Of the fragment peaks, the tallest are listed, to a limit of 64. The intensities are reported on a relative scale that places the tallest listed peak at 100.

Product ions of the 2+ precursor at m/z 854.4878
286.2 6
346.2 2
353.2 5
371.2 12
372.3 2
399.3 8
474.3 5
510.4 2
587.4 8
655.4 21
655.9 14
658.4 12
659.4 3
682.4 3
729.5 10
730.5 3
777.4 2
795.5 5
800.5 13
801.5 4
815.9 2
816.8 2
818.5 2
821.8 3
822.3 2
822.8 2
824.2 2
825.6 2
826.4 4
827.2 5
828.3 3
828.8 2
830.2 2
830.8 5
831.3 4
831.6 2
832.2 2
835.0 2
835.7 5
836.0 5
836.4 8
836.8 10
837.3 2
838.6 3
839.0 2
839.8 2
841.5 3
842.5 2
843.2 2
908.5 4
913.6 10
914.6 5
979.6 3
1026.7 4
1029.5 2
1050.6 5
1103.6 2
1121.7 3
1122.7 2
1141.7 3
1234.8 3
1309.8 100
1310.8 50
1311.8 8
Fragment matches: 346.2 = y3 | 474.3 = y4 | 587.4 = y5 | 658.4 = y6 | 729.5 = y7 | 800.5 = y8 | 913.6 = y9 | 1026.7 = y10 | 1141.7 = y11 | 1309.8 = y13 | 655.4 = y13++ | 286.2 = b3 | 399.3 = b4 | 682.4 = b7 | 795.5 = b8 | 908.5 = b9 | 979.6 = b10 | 1050.6 = b11 | 1121.7 = b12 | 1234.8 = b13 | 777.4 = b8-H2O | 1103.6 = b12-H2O | 371.2 = a4 | 659.4 = y6 13C | 730.5 = y7 13C | 801.5 = y8 13C | 914.6 = y9 13C | 1122.7 = b12 13C | 1310.8 = y13 13C
Best match: LDGIPADILAAALQQAK
Confidence in the match: near certain
Modified residues: none; Molecular formula: C76H130N20O24; Monoisotopic mass: 1706.9567 Da; Error: +2.6 ppm; Matched intensity: 71%; Protein match: Polyribonucleotide nucleotidyltransferase (pnp, B7GNH2); Order not shown by the fragments: L1-G3, P5-A6, Q15-K17

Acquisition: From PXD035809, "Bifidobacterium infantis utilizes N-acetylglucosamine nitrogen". The study's record names Bifidobacterium longum subsp. infantis and Bifidobacterium longum subsp. infantis ATCC 15697 = JCM 1222 = DSM 20088. The study tests whether Bifidobacterium longum subsp. infantis can use the nitrogen in N-acetylglucosamine (NAG), an amino sugar residue of human milk oligosaccharides, as a nitrogen source. The type strain was grown in modified MRS with complex nitrogen, L-cysteine only, or L-cysteine plus NAG, in triplicate. Some cultures carried 15N-labeled NAG or 15N-labeled L-cysteine so that incorporation into the proteome could be tracked and compared. The enzyme used for digestion was trypsin. MS instrument: Orbitrap Fusion. The fragment scans are low resolution (about ±0.5 m/z).